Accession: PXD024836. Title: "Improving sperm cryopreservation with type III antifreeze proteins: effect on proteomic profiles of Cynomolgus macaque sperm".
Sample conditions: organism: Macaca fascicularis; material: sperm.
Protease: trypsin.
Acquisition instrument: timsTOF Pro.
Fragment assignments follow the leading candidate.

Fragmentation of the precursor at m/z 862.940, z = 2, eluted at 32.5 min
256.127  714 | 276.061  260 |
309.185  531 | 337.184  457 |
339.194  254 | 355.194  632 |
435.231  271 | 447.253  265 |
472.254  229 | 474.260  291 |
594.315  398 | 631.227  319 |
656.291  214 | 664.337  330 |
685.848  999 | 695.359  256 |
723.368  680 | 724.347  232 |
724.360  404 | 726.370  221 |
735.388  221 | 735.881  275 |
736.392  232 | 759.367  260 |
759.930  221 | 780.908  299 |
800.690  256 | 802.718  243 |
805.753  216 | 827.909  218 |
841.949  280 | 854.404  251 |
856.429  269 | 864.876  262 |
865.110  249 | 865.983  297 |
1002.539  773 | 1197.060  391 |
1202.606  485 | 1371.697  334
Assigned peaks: y8 (1002.539); y10 +AE (1202.606); y12(2+) +PA (685.848); y13(2+) +V (735.388); b3 +APS (256.127); b4 +V (355.194); b7 +PAA (594.315); b8 +E (723.368); y13-H2O(2+) (726.370); b4-H2O (337.184)
ID: APSVPAAEPEYPK[Carbamyl]GIR
P(correct): 35%
Measured neutral mass: 1723.865 Da